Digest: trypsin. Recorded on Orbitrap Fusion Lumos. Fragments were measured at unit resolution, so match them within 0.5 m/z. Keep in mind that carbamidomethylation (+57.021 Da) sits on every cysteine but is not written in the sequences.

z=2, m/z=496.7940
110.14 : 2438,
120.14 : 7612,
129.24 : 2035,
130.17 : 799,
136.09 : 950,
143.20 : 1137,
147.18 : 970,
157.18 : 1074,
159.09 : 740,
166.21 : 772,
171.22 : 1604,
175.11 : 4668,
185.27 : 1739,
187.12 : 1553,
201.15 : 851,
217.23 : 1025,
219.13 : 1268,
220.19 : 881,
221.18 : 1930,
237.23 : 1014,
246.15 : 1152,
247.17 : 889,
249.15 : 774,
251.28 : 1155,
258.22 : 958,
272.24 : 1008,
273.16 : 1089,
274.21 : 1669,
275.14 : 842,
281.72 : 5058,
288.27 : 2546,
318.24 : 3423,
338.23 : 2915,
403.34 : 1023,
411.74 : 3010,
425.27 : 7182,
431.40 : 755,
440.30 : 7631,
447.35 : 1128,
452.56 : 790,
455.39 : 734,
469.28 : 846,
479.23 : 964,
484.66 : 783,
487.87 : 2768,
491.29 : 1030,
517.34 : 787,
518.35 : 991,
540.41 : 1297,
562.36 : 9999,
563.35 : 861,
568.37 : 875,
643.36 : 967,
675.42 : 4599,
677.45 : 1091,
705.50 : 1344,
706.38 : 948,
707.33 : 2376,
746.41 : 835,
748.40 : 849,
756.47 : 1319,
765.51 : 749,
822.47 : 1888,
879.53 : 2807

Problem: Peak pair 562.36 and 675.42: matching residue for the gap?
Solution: The interval measures 113.06 and matches leucine or isoleucine (L/I), residue mass 113.08.

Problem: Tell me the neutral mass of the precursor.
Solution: Mass (neutral) 991.573 Da, computed as (m/z − 1.00728) × 2.

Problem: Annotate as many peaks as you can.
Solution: 175.11 [y1], 288.27 [y2], 425.27 [y3], 562.36 [y4], 281.72 [y4^2], 675.42 [y5], 338.23 [y5^2], 822.47 [y6], 411.74 [y6^2], 879.53 [y7], 440.30 [y7^2], 171.22 [b2], 318.24 [b3], 431.40 [b4], 568.37 [b5], 705.50 [b6], 157.18 [y1-H2O], 143.20 [a2], 677.45 [a6], 487.87 [precursor-H2O^2], 110.14 [imm(H)], 120.14 [imm(F)], 563.35 [y4 iso1]

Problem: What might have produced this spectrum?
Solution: LGFLHHIR
Confidence: 99%

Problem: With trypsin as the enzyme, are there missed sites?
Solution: Missed cleavages: none.